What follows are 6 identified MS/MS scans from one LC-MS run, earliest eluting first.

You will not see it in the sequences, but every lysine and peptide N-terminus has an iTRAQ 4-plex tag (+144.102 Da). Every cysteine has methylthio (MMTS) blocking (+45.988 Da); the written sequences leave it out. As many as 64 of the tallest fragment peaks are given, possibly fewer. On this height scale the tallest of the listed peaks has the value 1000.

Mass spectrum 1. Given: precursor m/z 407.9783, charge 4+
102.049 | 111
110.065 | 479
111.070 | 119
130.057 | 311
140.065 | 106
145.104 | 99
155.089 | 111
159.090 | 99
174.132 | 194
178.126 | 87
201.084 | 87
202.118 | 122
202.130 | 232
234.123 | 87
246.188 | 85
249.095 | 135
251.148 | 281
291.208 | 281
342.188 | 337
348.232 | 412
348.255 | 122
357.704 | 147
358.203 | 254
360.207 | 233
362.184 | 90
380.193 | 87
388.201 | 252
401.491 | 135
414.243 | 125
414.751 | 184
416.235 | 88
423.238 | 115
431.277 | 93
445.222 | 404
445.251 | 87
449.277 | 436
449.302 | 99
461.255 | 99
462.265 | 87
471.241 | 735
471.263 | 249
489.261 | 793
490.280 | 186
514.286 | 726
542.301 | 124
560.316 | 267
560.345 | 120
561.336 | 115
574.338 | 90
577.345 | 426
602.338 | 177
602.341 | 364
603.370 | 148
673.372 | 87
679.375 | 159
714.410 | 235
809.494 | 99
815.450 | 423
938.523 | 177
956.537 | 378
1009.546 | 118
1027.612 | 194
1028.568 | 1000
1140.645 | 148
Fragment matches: y2 348.232 | y3 449.277 | y4 577.345 | y5 714.410 | y5++ 357.704 | y6++ 414.243 | y7 956.537 | y8++ 514.286 | y9 1140.645 | b1 202.130 | b3 489.261 | b4 602.341 | b5 673.372 | y3-H2O 431.277 | y4-NH3 560.316 | y7-H2O 938.523 | y8-H2O 1009.546 | b3-H2O 471.241 | a3 461.255 | int(LH) 251.148 | int(ELH-H2O) 362.184 | int(ELH) 380.193 | W immonium 159.090
Matches:
* GWTLAELHQTGK, probability 99%
Formula: C68[13C]6H117N19[15N]2O20; Intensity explained: 45%; Protein's organism: Arabidopsis thaliana; Neutral mass: 1627.884 Da

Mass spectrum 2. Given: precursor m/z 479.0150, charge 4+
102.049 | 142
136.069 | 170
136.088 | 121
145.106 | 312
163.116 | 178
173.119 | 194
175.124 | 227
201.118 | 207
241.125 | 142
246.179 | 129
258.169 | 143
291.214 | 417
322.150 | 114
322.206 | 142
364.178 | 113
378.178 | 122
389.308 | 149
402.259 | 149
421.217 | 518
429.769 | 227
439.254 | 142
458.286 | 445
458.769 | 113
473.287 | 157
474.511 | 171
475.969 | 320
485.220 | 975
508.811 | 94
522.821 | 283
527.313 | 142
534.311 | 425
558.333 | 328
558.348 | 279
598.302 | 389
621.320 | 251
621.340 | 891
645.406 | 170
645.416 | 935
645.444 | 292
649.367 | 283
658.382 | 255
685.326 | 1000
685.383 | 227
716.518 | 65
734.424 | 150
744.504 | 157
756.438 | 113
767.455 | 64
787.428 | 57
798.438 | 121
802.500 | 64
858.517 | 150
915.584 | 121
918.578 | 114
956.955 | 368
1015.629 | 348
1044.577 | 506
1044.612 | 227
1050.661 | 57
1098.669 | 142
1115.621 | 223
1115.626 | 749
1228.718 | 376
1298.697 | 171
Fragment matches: y2 322.150 | y3 485.220 | y4 598.302 | y5 685.326 | b3 645.416 | b5 858.517 | b5++ 429.769 | b6++ 458.286 | b7 1044.577 | b8 1115.626 | b9 1228.718 | b10++ 658.382 | y3-CH4SO 421.217 | y6-CH4SO 734.424 | b10-NH3 1298.697 | b10-H2O++ 649.367 | a1 389.308 | prec-H2O++++ 474.511
Matches:
* KLDVNGEALSLYM(ox)R, probability 99%
Formula: C78[13C]6H141N21[15N]2O25S; Intensity explained: 45%; Protein's organism: Arabidopsis thaliana; Neutral mass: 1912.031 Da

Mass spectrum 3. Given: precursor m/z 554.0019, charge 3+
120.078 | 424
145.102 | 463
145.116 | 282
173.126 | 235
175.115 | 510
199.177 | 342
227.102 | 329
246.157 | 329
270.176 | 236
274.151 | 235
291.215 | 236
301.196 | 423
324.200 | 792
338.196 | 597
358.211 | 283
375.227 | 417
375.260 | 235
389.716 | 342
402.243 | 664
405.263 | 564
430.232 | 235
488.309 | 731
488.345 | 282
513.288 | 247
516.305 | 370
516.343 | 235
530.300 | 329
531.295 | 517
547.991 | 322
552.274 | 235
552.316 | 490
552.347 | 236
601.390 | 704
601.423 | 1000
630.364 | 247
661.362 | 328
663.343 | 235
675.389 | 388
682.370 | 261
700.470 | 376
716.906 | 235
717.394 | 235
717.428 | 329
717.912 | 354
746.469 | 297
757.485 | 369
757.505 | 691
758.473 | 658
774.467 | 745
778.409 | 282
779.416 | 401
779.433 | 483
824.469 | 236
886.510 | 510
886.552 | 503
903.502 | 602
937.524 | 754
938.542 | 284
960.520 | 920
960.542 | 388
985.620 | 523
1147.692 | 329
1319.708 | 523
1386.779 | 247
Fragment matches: y6 700.470 | y7 757.485 | b1 274.151 | b3 675.389 | b3++ 338.196 | b4 774.467 | b5 903.502 | b6 960.520 | b7++ 530.300 | y3-NH3 358.211 | a1 246.157 | a4 746.469 | prec-H2O+++ 547.991
Matches:
* EKEVEGVLLSLR, probability 99%
Formula: C68[13C]6H130N18[15N]2O22; Intensity explained: 22%; Neutral mass: 1658.984 Da

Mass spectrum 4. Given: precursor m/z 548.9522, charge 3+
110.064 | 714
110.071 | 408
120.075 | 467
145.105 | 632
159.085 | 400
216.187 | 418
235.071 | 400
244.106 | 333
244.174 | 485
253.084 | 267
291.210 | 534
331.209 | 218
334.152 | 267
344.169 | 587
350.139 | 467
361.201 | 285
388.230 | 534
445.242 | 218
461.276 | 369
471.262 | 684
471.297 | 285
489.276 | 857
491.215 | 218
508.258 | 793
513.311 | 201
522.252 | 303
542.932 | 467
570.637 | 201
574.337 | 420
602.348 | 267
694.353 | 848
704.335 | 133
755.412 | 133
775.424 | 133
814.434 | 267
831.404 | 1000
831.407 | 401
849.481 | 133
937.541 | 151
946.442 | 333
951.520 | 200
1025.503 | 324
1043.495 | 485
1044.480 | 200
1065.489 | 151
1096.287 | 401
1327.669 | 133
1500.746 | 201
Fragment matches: y2 361.201 | y3 508.258 | y4 694.353 | y5 831.404 | y6 946.442 | y7 1043.495 | y7++ 522.252 | b1 244.174 | b2 331.209 | b3 388.230 | b4 489.276 | b7 814.434 | b8 951.520 | y2-NH3 344.169 | b4-H2O 471.262 | a1 216.187 | H immonium 110.071
Matches:
* VSGTIPDHWFWR, probability 99%
Formula: C76[13C]3H109N20[15N]O18; Intensity explained: 47%; Neutral mass: 1643.835 Da

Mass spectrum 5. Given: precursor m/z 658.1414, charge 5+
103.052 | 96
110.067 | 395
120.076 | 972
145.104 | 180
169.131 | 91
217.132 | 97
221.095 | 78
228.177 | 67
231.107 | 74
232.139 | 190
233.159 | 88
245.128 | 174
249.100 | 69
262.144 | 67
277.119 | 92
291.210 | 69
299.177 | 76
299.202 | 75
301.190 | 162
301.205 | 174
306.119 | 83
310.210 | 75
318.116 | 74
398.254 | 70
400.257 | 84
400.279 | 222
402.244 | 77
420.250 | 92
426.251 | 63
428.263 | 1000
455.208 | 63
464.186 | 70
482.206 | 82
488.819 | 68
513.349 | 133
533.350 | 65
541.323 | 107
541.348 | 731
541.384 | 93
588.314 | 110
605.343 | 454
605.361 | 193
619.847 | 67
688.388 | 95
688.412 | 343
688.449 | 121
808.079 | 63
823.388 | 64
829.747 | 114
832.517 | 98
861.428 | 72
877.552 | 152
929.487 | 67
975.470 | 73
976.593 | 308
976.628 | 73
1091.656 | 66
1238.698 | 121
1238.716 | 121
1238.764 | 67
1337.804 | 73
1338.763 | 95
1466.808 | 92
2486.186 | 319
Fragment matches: y5 605.343 | y6 877.552 | y7 976.593 | y9 1238.698 | y9++ 619.847 | y11 1466.808 | y14++ 929.487 | y20 2486.186 | b1 232.139 | b3 428.263 | b4 541.348 | b5 688.412 | b16++ 975.470 | y2-NH3 245.128 | y5-NH3 588.314 | a2 301.205 | int(EF) 277.119
Matches:
* SPVIFIGTGEHM(ox)DEFEVFDVKPFVSR, probability 90%
Formula: C146[13C]6H228N34[15N]2O43S; Intensity explained: 45%; Neutral mass: 3285.671 Da

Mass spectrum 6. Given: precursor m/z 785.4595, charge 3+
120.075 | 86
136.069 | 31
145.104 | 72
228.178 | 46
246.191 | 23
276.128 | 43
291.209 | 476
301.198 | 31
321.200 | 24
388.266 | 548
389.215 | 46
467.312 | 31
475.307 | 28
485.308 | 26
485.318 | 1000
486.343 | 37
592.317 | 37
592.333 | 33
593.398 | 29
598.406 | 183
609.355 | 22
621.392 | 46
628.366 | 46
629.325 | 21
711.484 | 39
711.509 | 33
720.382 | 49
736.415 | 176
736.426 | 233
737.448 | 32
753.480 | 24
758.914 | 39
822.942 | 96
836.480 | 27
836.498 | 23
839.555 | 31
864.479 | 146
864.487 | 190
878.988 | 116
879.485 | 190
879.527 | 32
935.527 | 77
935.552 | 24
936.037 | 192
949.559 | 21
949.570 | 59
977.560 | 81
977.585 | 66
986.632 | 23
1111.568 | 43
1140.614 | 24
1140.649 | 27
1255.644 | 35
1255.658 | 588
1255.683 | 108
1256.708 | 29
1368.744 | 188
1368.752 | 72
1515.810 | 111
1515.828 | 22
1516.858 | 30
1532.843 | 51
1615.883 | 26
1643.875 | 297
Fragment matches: y1 291.209 | y2 388.266 | y3 485.318 | y4 598.406 | y5 711.484 | y6 839.555 | y7 986.632 | b3 621.392 | b4 736.426 | b5 864.479 | b6 977.560 | b7 1140.614 | b8 1255.658 | b9 1368.744 | b10 1515.810 | b11 1643.875 | b12++ 878.988 | b13++ 935.527 | y3-H2O 467.312 | y7-NH3++ 485.308 | a2 321.200 | a3 593.398 | a6 949.570 | a11 1615.883 | b12++ M+1 879.485
Matches:
* GFKDQIYDIFQLLPPK, probability 99%
Formula: C105[13C]9H176N23[15N]3O27; Intensity explained: 69%; Neutral mass: 2353.357 Da

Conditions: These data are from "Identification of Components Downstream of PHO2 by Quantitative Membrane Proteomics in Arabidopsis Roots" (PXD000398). Material from Arabidopsis thaliana was analysed. The study searched for proteins downstream of the ubiquitin-conjugating enzyme PHO2 in Arabidopsis roots. It used iTRAQ-labelled quantitative membrane proteomics, comparing wild type and the pho2 mutant under two phosphate growth conditions, with SCX-fractionated replicate sets. Cleavage enzyme: trypsin. Acquisition was done on TripleTOF 5600.